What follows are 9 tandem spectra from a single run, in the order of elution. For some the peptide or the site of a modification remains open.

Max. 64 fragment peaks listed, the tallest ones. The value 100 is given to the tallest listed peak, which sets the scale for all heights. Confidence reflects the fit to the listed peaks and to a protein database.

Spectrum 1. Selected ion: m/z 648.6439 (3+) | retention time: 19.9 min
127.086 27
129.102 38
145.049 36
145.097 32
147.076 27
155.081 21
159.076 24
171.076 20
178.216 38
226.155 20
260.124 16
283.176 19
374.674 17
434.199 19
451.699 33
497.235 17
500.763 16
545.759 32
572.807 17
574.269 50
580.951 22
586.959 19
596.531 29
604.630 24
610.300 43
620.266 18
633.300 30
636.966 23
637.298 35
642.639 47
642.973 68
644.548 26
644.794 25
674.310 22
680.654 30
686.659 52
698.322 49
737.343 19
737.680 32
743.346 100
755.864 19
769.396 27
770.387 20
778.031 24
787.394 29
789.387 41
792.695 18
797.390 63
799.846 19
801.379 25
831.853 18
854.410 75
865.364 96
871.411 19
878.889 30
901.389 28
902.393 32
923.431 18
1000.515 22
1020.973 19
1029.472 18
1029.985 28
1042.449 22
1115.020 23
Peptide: unidentified

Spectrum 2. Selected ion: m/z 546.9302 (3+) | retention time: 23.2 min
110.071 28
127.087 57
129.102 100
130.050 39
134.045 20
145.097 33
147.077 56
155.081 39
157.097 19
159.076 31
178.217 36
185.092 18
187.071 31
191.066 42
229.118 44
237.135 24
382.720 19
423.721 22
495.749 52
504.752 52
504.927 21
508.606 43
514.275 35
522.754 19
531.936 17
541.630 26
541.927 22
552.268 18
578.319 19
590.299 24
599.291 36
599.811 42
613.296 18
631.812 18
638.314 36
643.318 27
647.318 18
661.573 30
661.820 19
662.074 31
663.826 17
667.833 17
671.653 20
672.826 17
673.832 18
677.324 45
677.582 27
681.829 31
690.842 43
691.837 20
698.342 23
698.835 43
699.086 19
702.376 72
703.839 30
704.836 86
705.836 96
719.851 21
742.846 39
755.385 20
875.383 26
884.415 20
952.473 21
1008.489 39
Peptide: unknown

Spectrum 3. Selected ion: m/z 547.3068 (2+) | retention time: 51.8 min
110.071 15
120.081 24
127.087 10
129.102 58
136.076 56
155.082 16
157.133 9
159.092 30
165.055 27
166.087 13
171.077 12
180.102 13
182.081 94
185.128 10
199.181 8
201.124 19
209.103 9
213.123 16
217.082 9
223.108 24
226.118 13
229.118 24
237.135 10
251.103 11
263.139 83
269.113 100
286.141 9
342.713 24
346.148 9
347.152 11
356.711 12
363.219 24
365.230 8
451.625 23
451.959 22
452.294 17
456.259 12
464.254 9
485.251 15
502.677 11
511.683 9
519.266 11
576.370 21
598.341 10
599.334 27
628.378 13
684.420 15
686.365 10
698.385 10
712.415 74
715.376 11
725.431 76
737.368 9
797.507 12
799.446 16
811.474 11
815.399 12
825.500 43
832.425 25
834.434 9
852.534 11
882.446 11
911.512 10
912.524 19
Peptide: KVHAYIISY
Match probability: 90%
Close rivals: -
Explained peaks:
m/z 110.071: imm(H)
m/z 136.076: imm(Y)
m/z 182.081: y1
m/z 251.103: y2-H2O
m/z 269.113: y2
m/z 356.711: b6^2+
m/z 365.230: b3
m/z 485.251: int HAYI
m/z 599.334: b5
m/z 684.420: a6
m/z 712.415: b6
m/z 797.507: a7
m/z 825.500: b7
m/z 912.524: b8

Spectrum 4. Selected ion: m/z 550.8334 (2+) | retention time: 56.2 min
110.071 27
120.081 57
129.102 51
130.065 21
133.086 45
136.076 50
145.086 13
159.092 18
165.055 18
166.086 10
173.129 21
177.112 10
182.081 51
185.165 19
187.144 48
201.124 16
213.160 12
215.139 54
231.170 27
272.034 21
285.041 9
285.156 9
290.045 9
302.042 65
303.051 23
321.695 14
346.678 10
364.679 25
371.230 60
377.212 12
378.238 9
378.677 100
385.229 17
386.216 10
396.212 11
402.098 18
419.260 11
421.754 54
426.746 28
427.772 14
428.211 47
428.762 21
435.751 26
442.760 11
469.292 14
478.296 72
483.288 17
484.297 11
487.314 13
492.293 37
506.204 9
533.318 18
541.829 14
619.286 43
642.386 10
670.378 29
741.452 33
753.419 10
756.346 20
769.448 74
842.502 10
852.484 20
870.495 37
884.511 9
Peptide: RAKQWVTLV
Match probability: 85%
Close rivals: -
Explained peaks:
m/z 159.092: imm(W)
m/z 213.160: y2-H2O
m/z 231.170: y2
m/z 385.229: b6^2+
m/z 426.746: b7-H2O^2+
m/z 435.751: b7^2+
m/z 483.288: b8-H2O^2+
m/z 484.297: b4
m/z 492.293: b8^2+
m/z 541.829: prec-H2O^2+
m/z 642.386: a5
m/z 670.378: b5
m/z 741.452: a6
m/z 769.448: b6
m/z 842.502: a7
m/z 852.484: b7-H2O
m/z 870.495: b7

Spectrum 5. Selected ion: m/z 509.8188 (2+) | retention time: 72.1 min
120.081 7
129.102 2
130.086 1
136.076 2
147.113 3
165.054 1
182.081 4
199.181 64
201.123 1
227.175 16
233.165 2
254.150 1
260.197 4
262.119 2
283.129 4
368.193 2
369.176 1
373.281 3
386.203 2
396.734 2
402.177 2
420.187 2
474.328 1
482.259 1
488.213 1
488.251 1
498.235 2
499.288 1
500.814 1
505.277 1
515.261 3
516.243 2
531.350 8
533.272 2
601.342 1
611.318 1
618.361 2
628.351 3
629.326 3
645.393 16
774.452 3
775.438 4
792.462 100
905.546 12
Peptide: LINSAFLKL
Match probability: 95%
Close rivals: -
Explained peaks:
m/z 120.081: imm(F)
m/z 199.181: a2
m/z 227.175: b2
m/z 260.197: y2
m/z 373.281: y3
m/z 386.203: int INSA
m/z 396.734: y7^2+
m/z 420.187: int NSAF
m/z 482.259: b5-NH3
m/z 499.288: b5
m/z 500.814: prec-H2O^2+
m/z 628.351: b6-H2O
m/z 629.326: b6-NH3
m/z 774.452: y7-H2O
m/z 775.438: y7-NH3
m/z 792.462: y7
m/z 905.546: y8

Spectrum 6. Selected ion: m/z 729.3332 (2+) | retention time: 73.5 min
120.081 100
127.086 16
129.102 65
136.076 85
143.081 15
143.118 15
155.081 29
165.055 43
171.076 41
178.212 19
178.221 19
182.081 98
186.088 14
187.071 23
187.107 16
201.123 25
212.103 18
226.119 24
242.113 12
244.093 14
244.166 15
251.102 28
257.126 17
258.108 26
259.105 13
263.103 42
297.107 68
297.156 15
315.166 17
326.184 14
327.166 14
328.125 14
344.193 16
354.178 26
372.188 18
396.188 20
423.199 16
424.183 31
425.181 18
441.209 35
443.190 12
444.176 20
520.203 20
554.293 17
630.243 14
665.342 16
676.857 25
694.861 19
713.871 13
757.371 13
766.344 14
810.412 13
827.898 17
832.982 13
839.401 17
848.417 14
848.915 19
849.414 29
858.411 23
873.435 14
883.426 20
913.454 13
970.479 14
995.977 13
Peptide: GSGGLSIGQAGEFDY
Match probability: 99%
Close rivals: -
Explained peaks:
m/z 120.081: imm(F)
m/z 136.076: imm(Y)
m/z 182.081: y1
m/z 257.126: int GQA
m/z 258.108: int AGE
m/z 259.105: b4
m/z 297.107: y2
m/z 315.166: int SGGL
m/z 344.193: a5
m/z 354.178: b5-H2O
m/z 372.188: b5
m/z 441.209: b6-H2O
m/z 444.176: y3
m/z 554.293: b7-H2O
m/z 630.243: y5
m/z 757.371: b9
m/z 810.412: b10-H2O

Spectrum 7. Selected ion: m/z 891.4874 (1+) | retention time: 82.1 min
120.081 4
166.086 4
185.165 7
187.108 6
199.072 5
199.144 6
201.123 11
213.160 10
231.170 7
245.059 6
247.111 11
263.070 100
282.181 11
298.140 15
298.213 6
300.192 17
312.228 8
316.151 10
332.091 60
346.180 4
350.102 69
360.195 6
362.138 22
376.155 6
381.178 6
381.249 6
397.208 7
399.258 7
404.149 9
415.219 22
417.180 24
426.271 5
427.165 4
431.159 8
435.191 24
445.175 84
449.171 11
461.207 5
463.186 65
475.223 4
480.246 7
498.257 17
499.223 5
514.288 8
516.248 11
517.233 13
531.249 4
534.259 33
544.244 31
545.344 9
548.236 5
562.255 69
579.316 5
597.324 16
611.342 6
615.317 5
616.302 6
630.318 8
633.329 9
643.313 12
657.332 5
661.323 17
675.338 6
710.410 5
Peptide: M(ox)DSLVVLV
Match probability: 95%
Close rivals: -
Explained peaks:
m/z 199.072: b2-CH4SO
m/z 199.144: int VV
m/z 201.123: int SL
m/z 213.160: y2-H2O
m/z 231.170: y2
m/z 263.070: b2
m/z 282.181: int SLV-H2O
m/z 298.140: int DSL-H2O
m/z 300.192: int SLV
m/z 312.228: y3-H2O
m/z 316.151: int DSL
m/z 350.102: b3
m/z 399.258: int SLVV
m/z 415.219: int DSLV
m/z 435.191: a4
m/z 445.175: b4-H2O
m/z 463.186: b4
m/z 498.257: b5-CH4SO
m/z 534.259: a5
m/z 544.244: b5-H2O
m/z 562.255: b5
m/z 597.324: b6-CH4SO
m/z 633.329: a6
m/z 643.313: b6-H2O
m/z 661.323: b6
m/z 710.410: b7-CH4SO

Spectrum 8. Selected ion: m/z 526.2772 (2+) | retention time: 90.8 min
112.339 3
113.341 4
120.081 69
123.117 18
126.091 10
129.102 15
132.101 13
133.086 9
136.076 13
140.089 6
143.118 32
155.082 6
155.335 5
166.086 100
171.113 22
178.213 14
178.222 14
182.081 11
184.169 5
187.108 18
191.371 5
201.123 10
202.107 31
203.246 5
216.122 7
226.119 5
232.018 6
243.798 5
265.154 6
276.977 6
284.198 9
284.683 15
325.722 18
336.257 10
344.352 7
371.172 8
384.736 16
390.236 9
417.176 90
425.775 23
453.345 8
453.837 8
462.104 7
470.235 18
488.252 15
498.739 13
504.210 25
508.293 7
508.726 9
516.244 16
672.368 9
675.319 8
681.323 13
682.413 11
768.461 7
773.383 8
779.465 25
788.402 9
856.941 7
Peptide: AVISPGFDVF
Match probability: 90%
Close rivals: -
Explained peaks:
m/z 120.081: imm(F)
m/z 143.118: a2
m/z 166.086: y1
m/z 171.113: b2
m/z 265.154: y2
m/z 284.198: b3
m/z 417.176: int PGFD
m/z 516.244: int PGFDV
m/z 672.368: b7
m/z 681.323: y6

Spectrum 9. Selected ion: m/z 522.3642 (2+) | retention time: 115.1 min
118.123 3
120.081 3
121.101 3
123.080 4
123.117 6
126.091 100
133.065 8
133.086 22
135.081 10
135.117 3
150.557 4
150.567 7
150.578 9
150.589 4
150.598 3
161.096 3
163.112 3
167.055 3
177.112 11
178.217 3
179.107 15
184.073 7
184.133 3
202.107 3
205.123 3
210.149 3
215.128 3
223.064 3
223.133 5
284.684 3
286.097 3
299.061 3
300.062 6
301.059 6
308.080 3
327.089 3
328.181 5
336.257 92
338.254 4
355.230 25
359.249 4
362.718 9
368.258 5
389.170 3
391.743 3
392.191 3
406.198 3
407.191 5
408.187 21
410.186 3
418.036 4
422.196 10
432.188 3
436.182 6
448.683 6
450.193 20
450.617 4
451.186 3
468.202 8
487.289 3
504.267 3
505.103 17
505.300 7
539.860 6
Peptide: unknown

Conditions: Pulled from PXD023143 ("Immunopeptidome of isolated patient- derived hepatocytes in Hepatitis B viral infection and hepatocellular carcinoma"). Material from Homo sapiens was analysed. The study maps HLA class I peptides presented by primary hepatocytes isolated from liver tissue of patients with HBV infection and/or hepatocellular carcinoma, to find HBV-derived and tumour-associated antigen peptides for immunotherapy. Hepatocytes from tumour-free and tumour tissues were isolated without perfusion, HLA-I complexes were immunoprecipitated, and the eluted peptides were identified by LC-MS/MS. Experimental condition: extract: HLA-I bound peptides (immunoprecipitation). No protease was added before measurement. Run on Orbitrap Fusion Lumos, fragmented with HCD.